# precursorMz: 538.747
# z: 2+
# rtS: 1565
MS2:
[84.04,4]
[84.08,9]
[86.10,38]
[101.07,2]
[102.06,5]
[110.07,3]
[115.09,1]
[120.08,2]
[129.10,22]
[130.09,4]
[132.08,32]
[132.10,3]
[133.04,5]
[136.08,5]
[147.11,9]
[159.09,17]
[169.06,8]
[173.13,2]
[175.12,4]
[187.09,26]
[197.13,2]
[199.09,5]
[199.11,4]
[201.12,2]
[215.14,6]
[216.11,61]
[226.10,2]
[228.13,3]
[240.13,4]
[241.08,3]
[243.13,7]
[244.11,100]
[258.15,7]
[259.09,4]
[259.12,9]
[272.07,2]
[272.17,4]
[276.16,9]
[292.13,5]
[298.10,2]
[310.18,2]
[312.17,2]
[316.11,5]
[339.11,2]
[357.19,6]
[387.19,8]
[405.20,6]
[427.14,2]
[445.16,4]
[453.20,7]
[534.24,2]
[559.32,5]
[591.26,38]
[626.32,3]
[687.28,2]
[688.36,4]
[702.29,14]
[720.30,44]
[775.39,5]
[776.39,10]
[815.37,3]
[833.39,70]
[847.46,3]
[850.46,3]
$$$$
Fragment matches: 147.11 y1, 276.16 y2, 405.20 y3, 534.24 y4, 591.26 y5, 720.30 y6, 833.39 y7, 244.11 b2, 357.19 b3, 129.10 y1-H2O, 130.09 y1-NH3, 258.15 y2-H2O, 387.19 y3-H2O, 702.29 y6-H2O, 815.37 y7-H2O, 226.10 b2-H2O, 216.11 a2, 215.14 internal LE-CO, 241.08 internal EE-H2O, 243.13 internal LE, 259.09 internal EE, 298.10 internal EGE-H2O, 316.11 internal EGE, 445.16 internal EGEE, 84.04 imm E-H2O, 84.08 imm K-NH3, 86.10 imm L/I, 102.06 imm E, 159.09 imm W
Peptide call: GWLEGEEEK
Match confidence: 99%
Next best: -
Modified residues: none
Elemental formula: C47H69N11O18
Intensity explained: 73%
Bond coverage: 7 of 8
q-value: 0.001
Protein match: Lccl domain-containing protein (SMACR_05177, A0A8S8ZSJ7)
Protein's organism: Sordaria macrospora
Precursor neutral mass: 1075.479 Da
Order not shown by the fragments: G1-W2

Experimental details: Source species: Sordaria macrospora. Conditions of this sample: strain: R19027 (wild type); genotype: wild type; genome: PRJNA391581; material: mycelium; time: 7 days; medium: BMM liquid medium; method: trypsin digestion, pH 8. The digesting enzyme was trypsin.